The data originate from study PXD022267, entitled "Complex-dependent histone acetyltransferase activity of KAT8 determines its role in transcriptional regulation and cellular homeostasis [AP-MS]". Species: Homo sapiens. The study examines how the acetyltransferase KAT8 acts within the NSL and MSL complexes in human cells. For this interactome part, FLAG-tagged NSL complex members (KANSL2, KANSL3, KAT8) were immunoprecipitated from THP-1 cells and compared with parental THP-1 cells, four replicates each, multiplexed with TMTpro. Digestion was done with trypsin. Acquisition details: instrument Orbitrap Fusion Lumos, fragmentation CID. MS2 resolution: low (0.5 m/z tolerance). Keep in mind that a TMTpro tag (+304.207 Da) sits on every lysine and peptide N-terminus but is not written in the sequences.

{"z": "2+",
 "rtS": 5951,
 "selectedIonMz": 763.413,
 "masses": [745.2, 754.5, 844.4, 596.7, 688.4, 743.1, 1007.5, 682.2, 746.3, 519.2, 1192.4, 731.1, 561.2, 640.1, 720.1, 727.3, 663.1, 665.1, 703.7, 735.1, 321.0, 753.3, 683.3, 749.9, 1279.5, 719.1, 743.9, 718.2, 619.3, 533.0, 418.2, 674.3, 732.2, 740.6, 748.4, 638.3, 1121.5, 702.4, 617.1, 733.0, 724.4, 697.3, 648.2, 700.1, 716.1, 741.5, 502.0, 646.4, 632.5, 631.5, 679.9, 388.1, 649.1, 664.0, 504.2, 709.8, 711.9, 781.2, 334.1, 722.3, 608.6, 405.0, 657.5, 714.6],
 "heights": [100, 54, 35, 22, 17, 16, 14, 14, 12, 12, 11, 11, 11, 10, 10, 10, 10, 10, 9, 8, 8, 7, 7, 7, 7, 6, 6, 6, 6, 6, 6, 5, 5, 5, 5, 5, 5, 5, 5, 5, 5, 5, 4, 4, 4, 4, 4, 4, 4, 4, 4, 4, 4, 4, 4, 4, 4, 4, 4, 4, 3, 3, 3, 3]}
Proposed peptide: IIDVVYNASNN (almost certain, 99%)
Modified residues: only the fixed ones
Formula: C61[13C]7H109N15[15N]2O22
Theoretical neutral mass: 1524.8109 Da
Source protein: Small ribosomal subunit protein eS8 (RPS8, P62241)
Location: 78-88
Termini: one end was not made by the enzyme
Annotated peaks:
* 745.2 = b4
* 754.5 = precursor-18^2
* 844.4 = b5
* 1007.5 = b6
* 682.2 = y6
* 746.3 = b4 isotope
* 519.2 = y5
* 1192.4 = b8
* 727.3 = b4-18
* 665.1 = y6-17
* 683.3 = y6 isotope
* 1279.5 = b9
* 418.2 = b1
* 1121.5 = b7
* 502.0 = y5-17
* 646.4 = b3
* 388.1 = y4-17
* 781.2 = y7
* 334.1 = y3
* 405.0 = y4